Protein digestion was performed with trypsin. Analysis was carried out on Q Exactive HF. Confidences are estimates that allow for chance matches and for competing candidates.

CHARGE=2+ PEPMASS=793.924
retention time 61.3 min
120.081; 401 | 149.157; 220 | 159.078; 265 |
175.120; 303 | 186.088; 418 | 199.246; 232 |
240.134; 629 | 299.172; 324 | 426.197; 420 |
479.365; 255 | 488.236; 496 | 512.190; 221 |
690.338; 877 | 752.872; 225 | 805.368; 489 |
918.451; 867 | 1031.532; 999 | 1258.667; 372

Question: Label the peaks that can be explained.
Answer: 175.120 (y1 +R), 690.338 (y6), 805.368 (y7 +D), 918.451 (y8 +L), 1031.532 (y9 +L), 1258.667 (y11 +NL), 159.078 (b2 +AS), 240.134 (b3-H2O), 426.197 (b5-NH3), 186.088 (int AN), 299.172 (int ANL)

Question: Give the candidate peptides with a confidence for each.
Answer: ASVANLLLDEVTGER (almost certain)

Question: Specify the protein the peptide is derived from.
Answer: Lysine--tRNA ligase (Aud_004739, A0A8E0V028, Aspergillus udagawae), residues 12 to 26 (other genes whose proteins hold it: 4).